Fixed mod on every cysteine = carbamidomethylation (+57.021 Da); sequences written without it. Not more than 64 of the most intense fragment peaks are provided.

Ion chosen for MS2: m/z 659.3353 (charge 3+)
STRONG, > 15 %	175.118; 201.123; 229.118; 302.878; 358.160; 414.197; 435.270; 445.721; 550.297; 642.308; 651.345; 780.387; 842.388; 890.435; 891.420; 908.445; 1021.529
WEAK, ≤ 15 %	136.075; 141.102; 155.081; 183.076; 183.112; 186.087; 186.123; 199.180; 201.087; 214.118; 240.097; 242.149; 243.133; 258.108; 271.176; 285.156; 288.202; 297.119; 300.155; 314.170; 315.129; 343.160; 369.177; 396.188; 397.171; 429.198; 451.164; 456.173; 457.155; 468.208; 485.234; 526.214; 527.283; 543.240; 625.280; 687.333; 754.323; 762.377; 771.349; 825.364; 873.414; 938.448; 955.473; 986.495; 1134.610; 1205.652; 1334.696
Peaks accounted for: y1 +R 175.12; y2 +L 288.20; y3 +F 435.27; y4 +D 550.30; y5 +T 651.35; y6 +E 780.39; y7 +Q 908.45; y8 +I 1021.53; y9 +L 1134.61; y10 +A 1205.65; y11 +E 1334.70; b2 +DL 229.12; b3 +E 358.16; b4 +A 429.20; b5 +N 543.24; b6 +V 642.31; b7 +E 771.35; b8 +A 842.39; b9 +L 955.47; y2-NH3 271.18; y6-H2O 762.38; y7-H2O 890.44; y7-NH3 891.42; y7-H2O^2+ 445.72; b5-NH3 526.21; b6-NH3 625.28; b7-NH3 754.32; b8-NH3 825.36; b9-NH3 938.45; a2 201.12; int. EA-H2O 183.08; int. AN 186.09; int. NV-CO 186.12; int. EA 201.09; int. NV 214.12; int. QE-H2O 240.10; int. IQ 242.15; int. LE 243.13; int. QE 258.11; int. ANV 285.16; int. EAN-H2O 297.12; int. VEA 300.16; int. LEA 314.17; int. EAN 315.13; int. NVE 343.16; int. EANV 414.20
Proposed sequence: DLEANVEALIQETDFLR
Confidence: 99%
Chemical formula: C86H138N22O31
Bond coverage: 15 of 16
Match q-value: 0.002
Neutral mass: 1974.984 Da
Termini: one end was not made by the enzyme
Order taken from the database: D1-L2

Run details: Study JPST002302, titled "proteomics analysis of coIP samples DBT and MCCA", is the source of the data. The biological source of the sample is Mus musculus. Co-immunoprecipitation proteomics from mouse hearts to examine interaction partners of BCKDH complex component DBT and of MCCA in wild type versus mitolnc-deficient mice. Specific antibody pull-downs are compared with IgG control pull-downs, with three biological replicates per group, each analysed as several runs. Digestion: trypsin. Peptides were fragmented with HCD and the spectra were recorded on Q Exactive.